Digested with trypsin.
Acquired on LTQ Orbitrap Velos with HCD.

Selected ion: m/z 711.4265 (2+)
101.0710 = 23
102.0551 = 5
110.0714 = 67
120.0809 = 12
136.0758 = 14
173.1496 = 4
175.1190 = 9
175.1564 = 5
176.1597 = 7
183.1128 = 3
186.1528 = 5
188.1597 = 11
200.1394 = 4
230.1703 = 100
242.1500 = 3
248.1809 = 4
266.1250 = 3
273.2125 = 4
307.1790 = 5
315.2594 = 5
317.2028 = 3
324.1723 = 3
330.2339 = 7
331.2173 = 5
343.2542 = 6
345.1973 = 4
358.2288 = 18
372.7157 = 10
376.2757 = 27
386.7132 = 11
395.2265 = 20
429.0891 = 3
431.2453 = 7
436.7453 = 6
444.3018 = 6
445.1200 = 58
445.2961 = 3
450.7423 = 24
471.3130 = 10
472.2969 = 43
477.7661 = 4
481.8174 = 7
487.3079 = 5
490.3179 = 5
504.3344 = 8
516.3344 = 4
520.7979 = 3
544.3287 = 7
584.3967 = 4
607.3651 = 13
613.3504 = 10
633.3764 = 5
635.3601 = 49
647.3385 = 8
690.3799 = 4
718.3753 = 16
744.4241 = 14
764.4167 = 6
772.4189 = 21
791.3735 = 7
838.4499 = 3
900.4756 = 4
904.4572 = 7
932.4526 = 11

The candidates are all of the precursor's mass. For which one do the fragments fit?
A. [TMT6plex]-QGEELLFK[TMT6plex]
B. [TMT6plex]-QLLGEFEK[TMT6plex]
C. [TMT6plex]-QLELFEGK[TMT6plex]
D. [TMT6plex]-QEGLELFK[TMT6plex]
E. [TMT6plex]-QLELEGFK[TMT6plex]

B; [TMT6plex]-QLLGEFEK[TMT6plex].

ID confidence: strong, 90%
Matched peaks: 101.0710 is Q immonium; 102.0551 is E immonium; 120.0809 is F immonium; 230.1703 is whole tag; 330.2339 is a1; 358.2288 is b1; 376.2757 is y1; 471.3130 is b2; 487.3079 is y2-H2O; 584.3967 is b3; 635.3601 is y3-NH3; 838.4499 is y5